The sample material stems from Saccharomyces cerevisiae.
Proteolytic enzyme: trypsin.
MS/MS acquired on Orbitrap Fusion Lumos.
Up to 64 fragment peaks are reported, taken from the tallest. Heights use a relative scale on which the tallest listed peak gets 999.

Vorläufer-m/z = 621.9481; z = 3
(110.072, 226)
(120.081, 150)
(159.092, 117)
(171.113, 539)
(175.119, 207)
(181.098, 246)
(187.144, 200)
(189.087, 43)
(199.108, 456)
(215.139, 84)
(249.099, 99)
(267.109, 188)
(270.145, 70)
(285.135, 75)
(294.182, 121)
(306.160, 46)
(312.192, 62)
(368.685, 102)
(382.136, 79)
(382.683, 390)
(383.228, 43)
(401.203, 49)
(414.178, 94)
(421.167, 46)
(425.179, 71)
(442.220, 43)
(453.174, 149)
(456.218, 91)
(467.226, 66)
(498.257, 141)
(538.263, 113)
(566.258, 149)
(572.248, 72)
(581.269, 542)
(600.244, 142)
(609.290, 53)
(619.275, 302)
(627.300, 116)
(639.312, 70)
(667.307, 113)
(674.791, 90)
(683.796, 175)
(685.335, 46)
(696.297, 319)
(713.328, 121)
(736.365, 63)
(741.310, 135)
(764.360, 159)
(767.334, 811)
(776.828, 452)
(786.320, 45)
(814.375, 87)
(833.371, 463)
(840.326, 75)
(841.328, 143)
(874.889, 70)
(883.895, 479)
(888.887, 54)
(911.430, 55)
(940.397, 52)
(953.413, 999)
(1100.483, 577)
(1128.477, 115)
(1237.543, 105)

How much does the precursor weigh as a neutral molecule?
1862.822 Da, obtained as 3 × (m/z − 1.00728).

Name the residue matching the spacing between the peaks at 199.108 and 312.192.
The separation is 113.084, consistent with leucine or isoleucine (L/I) at residue mass 113.084.

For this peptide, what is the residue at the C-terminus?
R = arginine.

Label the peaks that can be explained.
175.119 = y1 +R | 467.226 = y3 +YE | 581.269 = y4 +N | 696.297 = y5 +D | 767.334 = y6 +A | 953.413 = y7 +W | 1100.483 = y8 +F | 1237.543 = y9 +H | 619.275 = y9^2 | 683.796 = y10^2 +E | 741.310 = y11^2 +D | 776.828 = y12^2 +A | 833.371 = y13^2 +I | 883.895 = y14^2 +T | 199.108 = b2 +PT | 312.192 = b3 +I | 383.228 = b4 +A | 498.257 = b5 +D | 627.300 = b6 +E | 764.360 = b7 +H | 382.683 = b7^2 | 911.430 = b8 +F | 456.218 = b8^2 | 674.791 = y10-18^2 | 874.889 = y14-18^2 | 181.098 = b2-18 | 294.182 = b3-18 | 609.290 = b6-18 | 171.113 = a2 | 736.365 = a7 | 187.144 = TI-28 internal | 215.139 = TI internal | 249.099 = EH-18 internal | 267.109 = EH internal | 285.135 = HF internal | 382.136 = DEH internal | 401.203 = TIAD internal | 414.178 = EHF internal | 453.174 = ADEH internal | 110.072 = H immonium | 120.081 = F immonium | 159.092 = W immonium

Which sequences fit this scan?
PTIADEHFWADNYER - confident